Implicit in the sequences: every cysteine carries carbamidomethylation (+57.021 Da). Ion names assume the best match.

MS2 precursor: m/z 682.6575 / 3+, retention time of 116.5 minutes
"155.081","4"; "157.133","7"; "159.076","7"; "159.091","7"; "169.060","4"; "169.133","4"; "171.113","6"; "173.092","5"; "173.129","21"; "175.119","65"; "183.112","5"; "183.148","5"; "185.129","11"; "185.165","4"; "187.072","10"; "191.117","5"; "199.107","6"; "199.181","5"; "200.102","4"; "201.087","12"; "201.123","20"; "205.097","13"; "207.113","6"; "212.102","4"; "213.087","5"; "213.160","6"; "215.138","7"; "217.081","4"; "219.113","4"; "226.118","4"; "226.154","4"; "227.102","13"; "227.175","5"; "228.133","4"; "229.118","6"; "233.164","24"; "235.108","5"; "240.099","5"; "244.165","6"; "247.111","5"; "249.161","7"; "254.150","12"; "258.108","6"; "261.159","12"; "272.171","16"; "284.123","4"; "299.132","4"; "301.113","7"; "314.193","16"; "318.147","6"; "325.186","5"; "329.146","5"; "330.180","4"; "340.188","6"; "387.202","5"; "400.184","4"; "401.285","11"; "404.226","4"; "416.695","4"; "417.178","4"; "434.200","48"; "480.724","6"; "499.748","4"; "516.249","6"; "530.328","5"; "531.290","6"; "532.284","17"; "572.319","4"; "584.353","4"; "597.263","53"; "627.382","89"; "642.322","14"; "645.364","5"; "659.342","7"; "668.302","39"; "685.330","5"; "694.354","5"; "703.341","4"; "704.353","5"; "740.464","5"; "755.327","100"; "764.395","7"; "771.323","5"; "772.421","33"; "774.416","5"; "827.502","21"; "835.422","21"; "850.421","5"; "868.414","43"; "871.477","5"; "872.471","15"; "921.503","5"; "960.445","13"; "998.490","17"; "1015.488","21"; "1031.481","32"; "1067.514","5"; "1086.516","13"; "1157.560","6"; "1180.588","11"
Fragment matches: 175.119 -> y1 +R | 434.200 -> y4 +GSD | 597.263 -> y5 +Y | 299.132 -> y5²⁺ | 668.302 -> y6 +A | 755.327 -> y7 +S | 868.414 -> y8 +L | 1015.488 -> y9 +F | 1086.516 -> y10 +A | 261.159 -> b2 +LF | 703.341 -> b7 | 960.445 -> b9 +EQ | 1031.481 -> b10 +A | 417.178 -> y4-NH3 | 685.330 -> b7-H2O | 233.164 -> a2 | 159.076 -> int SA | 173.092 -> int AE-CO | 173.129 -> int LS-CO | 183.112 -> int LS-H2O | 187.072 -> int DA | 191.117 -> int AF-CO | 200.102 -> int QA | 201.087 -> int AE | 201.123 -> int LS | 205.097 -> int FG | 207.113 -> int AY-CO | 219.113 -> int AF | 235.108 -> int AY | 240.099 -> int EQ-H2O | 258.108 -> int EQ | 301.113 -> int GQD | 329.146 -> int AEQ | 400.184 -> int AAEQ
Candidates:
1. LFGQDAAEQAFLSAYGSDR: 0.99
Theoretical neutral mass: 2044.9490 Da | Precursor mass error: +0.8 ppm | Intensity explained: 52% | Cleavages seen: 10 of 18 | Taxon: Ruegeria pomeroyi

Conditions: The study's record names Alteromonas macleodii and Ruegeria pomeroyi DSS-3. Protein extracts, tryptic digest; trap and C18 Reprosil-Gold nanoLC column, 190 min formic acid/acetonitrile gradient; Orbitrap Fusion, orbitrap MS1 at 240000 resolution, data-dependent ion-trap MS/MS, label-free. The proteins were cleaved with trypsin. Data acquired on Orbitrap Fusion.